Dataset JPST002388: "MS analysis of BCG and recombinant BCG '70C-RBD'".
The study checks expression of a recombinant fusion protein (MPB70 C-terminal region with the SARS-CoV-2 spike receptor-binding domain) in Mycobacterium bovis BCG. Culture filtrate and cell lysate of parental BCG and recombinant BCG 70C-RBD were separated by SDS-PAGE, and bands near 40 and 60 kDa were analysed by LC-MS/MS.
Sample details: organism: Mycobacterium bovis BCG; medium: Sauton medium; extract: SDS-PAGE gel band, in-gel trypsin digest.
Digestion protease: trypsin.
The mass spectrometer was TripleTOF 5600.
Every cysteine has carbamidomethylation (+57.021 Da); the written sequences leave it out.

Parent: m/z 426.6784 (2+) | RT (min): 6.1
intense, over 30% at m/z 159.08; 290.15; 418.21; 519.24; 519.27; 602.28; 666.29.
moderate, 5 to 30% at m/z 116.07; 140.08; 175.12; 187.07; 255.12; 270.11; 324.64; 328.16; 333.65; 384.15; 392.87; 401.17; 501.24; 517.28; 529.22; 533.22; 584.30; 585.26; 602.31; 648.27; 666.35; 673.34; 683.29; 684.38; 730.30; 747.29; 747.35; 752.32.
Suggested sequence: DAM(+15.99)TQDR
Estimated confidence: 0.99
PTMs: oxidation on M3
Elemental formula: C31H53N11O15S
Precursor mass error: -2.4 ppm
Explained intensity: 42%
Bonds covered: 4 of 6
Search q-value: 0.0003
Residues the ladder does not order: D1-A2, M3-T4
Peak labels: 159.08 [a2], 175.12 [y1], 187.07 [b2], 270.11 [b3-CH4SO], 290.15 [y2], 324.64 [y5-H2O++], 333.65 [y5++], 401.17 [y3-NH3], 418.21 [y3], 501.24 [y4-H2O], 648.27 [y5-H2O], 666.29 [y5]